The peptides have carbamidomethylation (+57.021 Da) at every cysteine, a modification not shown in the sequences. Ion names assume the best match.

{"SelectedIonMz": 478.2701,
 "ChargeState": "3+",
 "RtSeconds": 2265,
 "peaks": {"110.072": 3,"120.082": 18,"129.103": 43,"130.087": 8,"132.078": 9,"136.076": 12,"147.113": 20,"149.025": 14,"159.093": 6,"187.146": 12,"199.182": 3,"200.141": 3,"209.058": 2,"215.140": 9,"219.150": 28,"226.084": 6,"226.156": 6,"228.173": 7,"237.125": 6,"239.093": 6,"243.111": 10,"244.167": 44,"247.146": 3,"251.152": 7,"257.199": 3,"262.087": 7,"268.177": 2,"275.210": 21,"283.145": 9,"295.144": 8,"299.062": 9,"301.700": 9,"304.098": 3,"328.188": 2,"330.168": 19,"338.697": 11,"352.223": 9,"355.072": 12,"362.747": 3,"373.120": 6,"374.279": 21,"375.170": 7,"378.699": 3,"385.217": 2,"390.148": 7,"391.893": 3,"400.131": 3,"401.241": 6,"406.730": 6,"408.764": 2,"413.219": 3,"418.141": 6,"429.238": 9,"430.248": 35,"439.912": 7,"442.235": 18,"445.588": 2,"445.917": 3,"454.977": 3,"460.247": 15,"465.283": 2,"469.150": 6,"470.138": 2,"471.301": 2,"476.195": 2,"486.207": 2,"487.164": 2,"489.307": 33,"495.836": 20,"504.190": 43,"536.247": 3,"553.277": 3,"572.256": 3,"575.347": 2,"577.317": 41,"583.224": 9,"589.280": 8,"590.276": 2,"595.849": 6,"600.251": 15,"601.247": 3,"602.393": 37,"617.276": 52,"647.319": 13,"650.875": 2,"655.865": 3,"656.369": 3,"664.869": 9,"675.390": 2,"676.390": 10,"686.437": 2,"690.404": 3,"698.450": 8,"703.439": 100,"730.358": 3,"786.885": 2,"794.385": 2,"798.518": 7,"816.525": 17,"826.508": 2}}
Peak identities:
- y1, 147.113
- y2, 275.210
- y3, 374.279
- y4, 489.307
- y5, 602.393
- y5 2+, 301.700
- y6, 703.439
- y6 2+, 352.223
- y7, 816.525
- y7 2+, 408.764
- y10 2+, 595.849
- b2, 243.111
- b3, 390.148
- b4, 504.190
- b5, 617.276
- b6, 730.358
- y1-H2O, 129.103
- y1-NH3, 130.087
- y2-H2O, 257.199
- y4-H2O, 471.301
- y7-H2O, 798.518
- y11-H2O 2+, 650.875
- b2-NH3, 226.084
- b3-NH3, 373.120
- b4-NH3, 487.164
- b5-CH4SO, 553.277
- b5-NH3, 600.251
- a4, 476.195
- a5, 589.280
- internal LT-CO, 187.146
- internal LT, 215.140
- internal VK, 228.173
- internal M(+15.99)N, 262.087
- internal LDV, 328.188
- internal TLD, 330.168
- internal M(+15.99)NL, 375.170
- internal TLDV, 429.238
Leading candidate: NQM(+15.99)NLLTLDVKK [confident]
Error: +9.0 ppm
Share of listed intensity explained: 54%
Bond coverage: 10 of 11
Organism: Homo sapiens
Order not shown by the fragments: N1-Q2

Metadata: The sample was sourced from Homo sapiens. Digestion protease: trypsin. Which fragmentation method? HCD.